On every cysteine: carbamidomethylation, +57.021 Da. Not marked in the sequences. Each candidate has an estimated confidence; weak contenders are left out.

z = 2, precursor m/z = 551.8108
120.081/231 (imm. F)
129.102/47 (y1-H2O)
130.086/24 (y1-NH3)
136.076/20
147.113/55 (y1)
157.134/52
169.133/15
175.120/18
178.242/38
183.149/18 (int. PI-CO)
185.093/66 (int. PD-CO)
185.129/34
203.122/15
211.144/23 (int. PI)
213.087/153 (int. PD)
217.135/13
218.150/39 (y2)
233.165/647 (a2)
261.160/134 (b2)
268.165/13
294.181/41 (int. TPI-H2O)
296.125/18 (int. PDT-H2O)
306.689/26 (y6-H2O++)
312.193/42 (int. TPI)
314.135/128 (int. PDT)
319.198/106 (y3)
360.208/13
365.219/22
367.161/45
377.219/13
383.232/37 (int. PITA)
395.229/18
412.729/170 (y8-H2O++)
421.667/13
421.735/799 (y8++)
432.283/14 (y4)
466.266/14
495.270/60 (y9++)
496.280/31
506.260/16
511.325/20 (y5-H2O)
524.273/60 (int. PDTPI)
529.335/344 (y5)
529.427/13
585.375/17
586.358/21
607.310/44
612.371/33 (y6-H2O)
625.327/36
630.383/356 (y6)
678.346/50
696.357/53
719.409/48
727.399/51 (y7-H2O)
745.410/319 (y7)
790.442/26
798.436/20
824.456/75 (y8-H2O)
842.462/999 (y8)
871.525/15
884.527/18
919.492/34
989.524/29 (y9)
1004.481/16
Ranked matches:
  IFPDTPITAK, 99%
Modifications: none
Mass error: +0.0 ppm
Backbone bonds with an ion: 9 of 9
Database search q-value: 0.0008
Precursor neutral mass: 1101.607 Da

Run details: The sample material stems from Moorella thermoacetica ATCC 39073. Conditions of this sample: strain: ATCC 39073. Proteolysis: trypsin. Spectra were recorded on Orbitrap Fusion Lumos using HCD fragmentation.